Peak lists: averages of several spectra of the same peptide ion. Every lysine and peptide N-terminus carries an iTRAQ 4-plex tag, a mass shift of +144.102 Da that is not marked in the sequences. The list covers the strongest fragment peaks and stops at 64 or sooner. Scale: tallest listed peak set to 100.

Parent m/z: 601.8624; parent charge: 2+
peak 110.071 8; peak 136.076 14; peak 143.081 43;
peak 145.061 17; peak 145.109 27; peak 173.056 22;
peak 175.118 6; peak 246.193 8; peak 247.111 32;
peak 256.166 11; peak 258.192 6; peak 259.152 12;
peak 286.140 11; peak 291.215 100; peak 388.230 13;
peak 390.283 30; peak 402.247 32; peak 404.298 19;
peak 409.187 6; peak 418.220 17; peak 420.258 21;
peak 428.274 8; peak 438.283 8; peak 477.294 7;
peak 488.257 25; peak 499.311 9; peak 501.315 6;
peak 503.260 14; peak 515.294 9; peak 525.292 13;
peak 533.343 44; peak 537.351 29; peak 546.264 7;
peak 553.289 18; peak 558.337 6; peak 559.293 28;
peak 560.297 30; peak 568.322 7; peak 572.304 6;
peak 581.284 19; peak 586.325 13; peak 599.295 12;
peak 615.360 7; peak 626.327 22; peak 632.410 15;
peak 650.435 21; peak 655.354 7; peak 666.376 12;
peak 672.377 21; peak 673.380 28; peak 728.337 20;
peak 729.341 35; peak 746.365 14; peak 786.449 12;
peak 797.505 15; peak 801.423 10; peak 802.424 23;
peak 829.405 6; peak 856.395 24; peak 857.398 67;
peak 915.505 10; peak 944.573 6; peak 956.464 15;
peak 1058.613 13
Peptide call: NFFLFVK (prob. 99%)
Modifications: only the fixed ones | Formula: C56[13C]6H91N11[15N]2O11 | Intensity explained: 24%
Peaks accounted for: 145.109 cleaved tag | 259.152 b1 | 291.215 y1 | 390.283 y2 | 525.292 a3 | 537.351 y3 | 553.289 b3 | 650.435 y4 | 666.376 b4 | 797.505 y5 | 944.573 y6

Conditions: Organism: Plasmodium falciparum. Fragmentation: HCD.